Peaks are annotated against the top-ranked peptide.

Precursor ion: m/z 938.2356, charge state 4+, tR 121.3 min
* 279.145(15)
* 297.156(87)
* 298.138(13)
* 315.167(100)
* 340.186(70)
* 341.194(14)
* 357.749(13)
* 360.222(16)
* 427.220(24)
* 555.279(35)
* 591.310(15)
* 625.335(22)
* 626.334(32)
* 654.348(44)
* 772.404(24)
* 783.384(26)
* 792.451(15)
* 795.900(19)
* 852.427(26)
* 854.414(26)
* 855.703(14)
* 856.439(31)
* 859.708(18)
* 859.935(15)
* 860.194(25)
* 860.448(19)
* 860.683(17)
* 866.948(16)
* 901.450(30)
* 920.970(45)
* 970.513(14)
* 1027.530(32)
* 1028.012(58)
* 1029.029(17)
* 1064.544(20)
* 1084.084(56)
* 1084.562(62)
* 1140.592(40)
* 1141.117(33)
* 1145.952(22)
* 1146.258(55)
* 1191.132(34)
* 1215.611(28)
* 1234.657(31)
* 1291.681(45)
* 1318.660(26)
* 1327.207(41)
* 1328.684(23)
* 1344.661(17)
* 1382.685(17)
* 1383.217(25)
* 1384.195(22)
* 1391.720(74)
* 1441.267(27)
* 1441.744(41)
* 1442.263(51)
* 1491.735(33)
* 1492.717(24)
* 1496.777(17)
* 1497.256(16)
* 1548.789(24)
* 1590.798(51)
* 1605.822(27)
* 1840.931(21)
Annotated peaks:
b3-H2O+: 297.156
b3-NH3+: 298.138
b3+: 315.167
int. LPE: 340.186
y3+: 360.222
int. SLPE: 427.220
int. PELSQ: 555.279
y5+: 625.335
b6+: 654.348
y6+: 772.404
y13++: 795.900
y14++: 852.427
y7+: 901.450
y15++: 920.970
y16++: 970.513
y17++: 1027.530
y18++: 1084.084
y19++: 1140.592
y20++: 1191.132
y10+: 1215.611
y21++: 1234.657
y22++: 1291.681
y23-NH3++: 1318.660
y23++: 1327.207
y11+: 1344.661
y24-H2O++: 1382.685
y24-NH3++: 1383.217
y24++: 1391.720
y25++: 1441.267
y12+: 1491.735
y26-NH3++: 1496.777
y27++: 1548.789
y13+: 1590.798
y15+: 1840.931
Ranked matches:
  NSLPELSQVEANSTLLNVHIVFEGEKEFHQNVK (almost certain, 99%)
PTMs: none | Molecular formula: C166H261N45O54 | Explained intensity: 61% | Bonds covered: 22 of 32 | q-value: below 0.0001 | Protein match: Cysteine and histidine-rich domain-containing protein 1 (Chordc1, Q9D1P4) | Location: 249-281 | Protein's organism: Mus musculus | Order not fixed by the main ion series: N1-L3, P4-L6, S7-Q8, G24-K26, H29-Q30, N31-K33

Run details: Derived from Mus musculus. Proteolysis: trypsin. How were the spectra acquired? On Orbitrap Exploris 480, using HCD.